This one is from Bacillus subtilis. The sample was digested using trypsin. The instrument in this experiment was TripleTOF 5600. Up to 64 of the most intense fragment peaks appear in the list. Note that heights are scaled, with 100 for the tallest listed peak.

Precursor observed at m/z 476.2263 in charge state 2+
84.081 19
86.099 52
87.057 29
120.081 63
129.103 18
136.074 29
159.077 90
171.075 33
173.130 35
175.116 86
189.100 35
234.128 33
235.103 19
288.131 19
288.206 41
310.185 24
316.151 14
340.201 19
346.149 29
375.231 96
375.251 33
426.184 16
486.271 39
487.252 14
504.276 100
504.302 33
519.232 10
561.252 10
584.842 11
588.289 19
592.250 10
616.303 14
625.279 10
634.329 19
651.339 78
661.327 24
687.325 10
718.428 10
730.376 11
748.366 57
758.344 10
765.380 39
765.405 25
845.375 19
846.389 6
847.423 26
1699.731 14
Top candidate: DANFESLR
Match confidence: 99%
Mods: none | Elemental formula: C40H62N12O15 | Share of listed intensity explained: 50% | Bonds covered: 6 of 7 | Protein match: Surfactin synthase subunit 2 (srfAB, Q04747) | Residues: 1751-1758 | Measured neutral mass: 950.438 Da
Ion assignments:
immonium F 120.081
a_2 159.077
y_1 175.116
y_2 288.206
y_3 375.231
y_4-H2O 486.271
y_4-NH3 487.252
y_4 504.276
y_5-NH3 634.329
y_5 651.339
y_6-NH3 748.366
y_6 765.380